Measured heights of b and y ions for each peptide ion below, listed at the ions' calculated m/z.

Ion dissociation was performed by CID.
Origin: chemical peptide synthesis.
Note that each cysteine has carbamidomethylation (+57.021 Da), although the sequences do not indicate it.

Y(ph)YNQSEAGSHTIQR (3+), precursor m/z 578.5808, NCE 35
BEGIN PEAKS
327.688 = 1 "y(5)++"
371.204 = 1 "y(6)++"
399.714 = 9 "y(7)++"
407.100 = 14 "b(2)"
416.262 = 1 "y(3)"
435.233 = 13 "y(8)++"
499.754 = 10 "y(9)++"
517.309 = 2 "y(4)"
521.143 = 6 "b(3)"
543.270 = 49 "y(10)++"
607.300 = 21 "y(11)++"
649.202 = 11 "b(4)"
659.740 = 3 "b(11)++"
664.321 = 100 "y(12)++"
736.234 = 5 "b(5)"
745.853 = 7 "y(13)++"
780.312 = 3 "b(13)++"
865.276 = 1 "b(6)"
936.313 = 2 "b(7)"
END PEAKS

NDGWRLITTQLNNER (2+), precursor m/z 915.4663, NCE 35
BEGIN PEAKS
629.279 = 1 "b(5)"
773.390 = 1 "y(6)"
800.931 = 100 "y(13)++"
855.447 = 2 "b(7)"
858.445 = 1 "y(14)++"
874.438 = 2 "y(7)"
975.485 = 5 "y(8)"
1088.569 = 3 "y(9)"
1185.601 = 1 "b(10)"
1201.654 = 5 "y(10)"
1298.685 = 1 "b(11)"
1655.814 = 2 "b(14)"
END PEAKS

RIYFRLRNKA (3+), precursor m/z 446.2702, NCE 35
BEGIN PEAKS
368.716 = 100 "b(5)++"
425.258 = 33 "b(6)++"
433.256 = 50 "b(3)"
503.309 = 50 "b(7)++"
534.309 = 50 "y(8)++"
560.330 = 33 "b(8)++"
590.851 = 83 "y(9)++"
601.378 = 33 "y(5)"
END PEAKS

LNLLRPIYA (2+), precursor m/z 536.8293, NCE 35
BEGIN PEAKS
228.134 = 15 "b(2)"
253.118 = 13 "y(2)"
310.182 = 3 "y(5)++"
341.218 = 14 "b(3)"
410.774 = 3 "b(7)++"
423.266 = 19 "y(7)++"
454.302 = 11 "b(4)"
463.255 = 29 "y(4)"
480.287 = 25 "y(8)++"
492.305 = 100 "b(8)++"
610.404 = 23 "b(5)"
619.356 = 16 "y(5)"
707.456 = 2 "b(6)"
732.440 = 21 "y(6)"
820.540 = 20 "b(7)"
845.524 = 28 "y(7)"
959.567 = 3 "y(8)"
END PEAKS

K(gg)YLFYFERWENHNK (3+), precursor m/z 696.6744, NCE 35
BEGIN PEAKS
261.156 = 7 "y(2)"
321.154 = 3 "y(5)++"
398.215 = 3 "y(3)"
406.208 = 25 "b(2)"
488.750 = 1 "b(6)++"
492.244 = 9 "y(7)++"
512.258 = 9 "y(4)"
519.293 = 33 "b(3)"
553.271 = 2 "b(7)++"
556.765 = 5 "y(8)++"
630.299 = 20 "y(9)++"
631.322 = 6 "b(8)++"
641.300 = 6 "y(5)"
666.361 = 24 "b(4)"
711.831 = 20 "y(10)++"
724.362 = 3 "b(9)++"
785.365 = 58 "y(11)++"
788.883 = 15 "b(10)++"
827.379 = 5 "y(6)"
829.424 = 7 "b(5)"
841.907 = 100 "y(12)++"
845.904 = 5 "b(11)++"
914.434 = 41 "b(12)++"
923.439 = 26 "y(13)++"
971.455 = 4 "b(13)++"
976.493 = 2 "b(6)"
983.481 = 2 "y(7)"
1105.535 = 3 "b(7)"
1422.655 = 1 "y(10)"
END PEAKS

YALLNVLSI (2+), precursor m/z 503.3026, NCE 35
BEGIN PEAKS
219.134 = 60 "y(2)"
235.108 = 13 "b(2)"
332.218 = 77 "y(3)"
348.192 = 27 "b(3)"
431.286 = 63 "y(4)"
461.276 = 53 "b(4)"
545.329 = 13 "y(5)"
575.319 = 50 "b(5)"
658.413 = 20 "y(6)"
674.387 = 80 "b(6)"
771.497 = 20 "y(7)"
787.471 = 100 "b(7)"
874.503 = 63 "b(8)"
END PEAKS

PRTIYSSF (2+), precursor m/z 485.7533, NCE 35
BEGIN PEAKS
166.086 = 55 "y(1)"
234.650 = 12 "b(4)++"
253.118 = 50 "y(2)"
254.161 = 15 "b(2)"
316.182 = 2 "b(5)++"
340.150 = 24 "y(3)"
355.209 = 9 "b(3)"
403.214 = 47 "b(7)++"
437.227 = 2 "y(7)++"
468.293 = 100 "b(4)"
503.214 = 16 "y(4)"
631.356 = 82 "b(5)"
717.345 = 6 "y(6)"
718.388 = 73 "b(6)"
805.420 = 92 "b(7)"
END PEAKS

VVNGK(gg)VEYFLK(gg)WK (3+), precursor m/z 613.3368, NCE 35
BEGIN PEAKS
199.144 = 7 "b(2)"
288.169 = 1 "y(3)++"
313.187 = 2 "b(3)"
333.192 = 9 "y(2)"
344.711 = 3 "y(4)++"
356.211 = 2 "b(6)++"
370.208 = 1 "b(4)"
418.245 = 4 "y(5)++"
420.732 = 2 "b(7)++"
499.777 = 11 "y(6)++"
502.264 = 4 "b(8)++"
564.298 = 3 "y(7)++"
575.330 = 36 "y(3)"
632.340 = 3 "b(10)++"
688.414 = 18 "y(4)"
711.415 = 4 "b(6)"
734.901 = 3 "y(9)++"
753.409 = 8 "b(11)++"
763.412 = 26 "y(10)++"
820.433 = 100 "y(11)++"
835.482 = 12 "y(5)"
840.457 = 4 "b(7)"
846.449 = 4 "b(12)++"
869.967 = 7 "y(12)++"
998.546 = 7 "y(6)"
1003.521 = 2 "b(8)"
1127.588 = 2 "y(7)"
1150.589 = 2 "b(9)"
1226.657 = 2 "y(8)"
END PEAKS

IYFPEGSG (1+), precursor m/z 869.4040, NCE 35
BEGIN PEAKS
424.223 = 2 "b(3)"
446.188 = 100 "y(5)"
593.257 = 51 "y(6)"
650.318 = 7 "b(5)"
707.340 = 14 "b(6)"
756.320 = 18 "y(7)"
794.372 = 19 "b(7)"
END PEAKS

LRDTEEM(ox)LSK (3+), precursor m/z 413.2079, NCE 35
BEGIN PEAKS
147.113 = 13 "y(1)"
234.145 = 49 "y(2)"
243.637 = 8 "b(4)++"
247.636 = 15 "y(4)++"
270.192 = 10 "b(2)"
308.158 = 100 "b(5)++"
312.157 = 33 "y(5)++"
347.229 = 49 "y(3)"
372.680 = 54 "b(6)++"
376.678 = 5 "y(6)++"
385.219 = 8 "b(3)"
446.197 = 38 "b(7)++"
484.716 = 5 "y(8)++"
486.267 = 28 "b(4)"
494.264 = 79 "y(4)"
502.740 = 31 "b(8)++"
546.255 = 31 "b(9)++"
562.766 = 8 "y(9)++"
615.310 = 38 "b(5)"
623.307 = 95 "y(5)"
744.352 = 8 "b(6)"
752.349 = 3 "y(6)"
891.388 = 5 "b(7)"
END PEAKS

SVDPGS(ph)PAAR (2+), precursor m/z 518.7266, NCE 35
BEGIN PEAKS
175.119 = 6 "y(1)"
187.108 = 14 "b(2)"
246.156 = 6 "y(2)"
302.135 = 34 "b(3)"
319.637 = 5 "y(6)++"
368.163 = 33 "y(7)++"
399.187 = 3 "b(4)"
414.246 = 12 "y(4)"
425.676 = 100 "y(8)++"
456.209 = 3 "b(5)"
475.211 = 4 "y(9)++"
581.244 = 3 "y(5)"
638.266 = 7 "y(6)"
720.260 = 1 "b(7)"
735.319 = 58 "y(7)"
791.297 = 2 "b(8)"
850.345 = 33 "y(8)"
862.334 = 2 "b(9)"
END PEAKS

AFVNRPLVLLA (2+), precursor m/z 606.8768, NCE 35
BEGIN PEAKS
203.139 = 4 "y(2)"
219.113 = 2 "b(2)"
316.223 = 7 "y(3)"
415.292 = 2 "y(4)"
432.224 = 1 "b(4)"
448.290 = 1 "y(8)++"
449.269 = 3 "b(8)++"
497.824 = 7 "y(9)++"
505.811 = 71 "b(9)++"
528.376 = 2 "y(5)"
562.353 = 100 "b(10)++"
571.358 = 35 "y(10)++"
588.325 = 11 "b(5)"
625.428 = 4 "y(6)"
781.529 = 2 "y(7)"
798.462 = 4 "b(7)"
895.572 = 3 "y(8)"
897.531 = 25 "b(8)"
994.641 = 3 "y(9)"
1010.615 = 30 "b(9)"
END PEAKS